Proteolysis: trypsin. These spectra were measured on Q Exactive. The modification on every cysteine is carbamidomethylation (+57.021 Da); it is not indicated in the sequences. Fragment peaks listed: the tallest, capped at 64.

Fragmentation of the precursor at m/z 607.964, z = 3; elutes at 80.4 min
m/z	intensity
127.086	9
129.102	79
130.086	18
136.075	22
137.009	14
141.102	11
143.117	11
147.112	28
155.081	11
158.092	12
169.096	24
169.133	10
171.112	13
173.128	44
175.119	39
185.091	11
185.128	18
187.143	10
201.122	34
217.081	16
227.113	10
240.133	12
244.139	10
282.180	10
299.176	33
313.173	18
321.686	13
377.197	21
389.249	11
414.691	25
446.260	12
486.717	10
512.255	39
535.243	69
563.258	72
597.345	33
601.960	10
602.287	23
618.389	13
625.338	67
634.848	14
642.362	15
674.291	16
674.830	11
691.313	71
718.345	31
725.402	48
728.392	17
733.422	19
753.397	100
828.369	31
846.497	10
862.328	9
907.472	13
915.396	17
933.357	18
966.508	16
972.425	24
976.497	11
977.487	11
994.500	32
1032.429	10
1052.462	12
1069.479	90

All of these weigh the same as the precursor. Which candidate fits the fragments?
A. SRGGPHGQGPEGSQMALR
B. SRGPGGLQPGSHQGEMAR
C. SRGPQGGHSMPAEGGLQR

(B)
Ion types: b and y; matched: 2 for A, 17 for B and 2 for C.

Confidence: 0.99
Explained peaks:
175.119: y1
377.197: y3
563.258: y5
691.313: y6
828.369: y7
414.691: y7++
972.425: y9
486.717: y9++
1069.479: y10
535.243: y10++
244.139: b2
512.255: b6
625.338: b7
313.173: b7++
753.397: b8
907.472: b10
994.500: b11
158.092: y1-NH3
674.291: y6-NH3
1052.462: y10-NH3
227.113: b2-NH3
976.497: b11-H2O
597.345: a7
725.402: a8
966.508: a11
601.960: precursor-H2O+++
602.287: precursor-NH3+++
127.086: int GP-CO
143.117: int GL-CO
155.081: int GP
171.112: int GL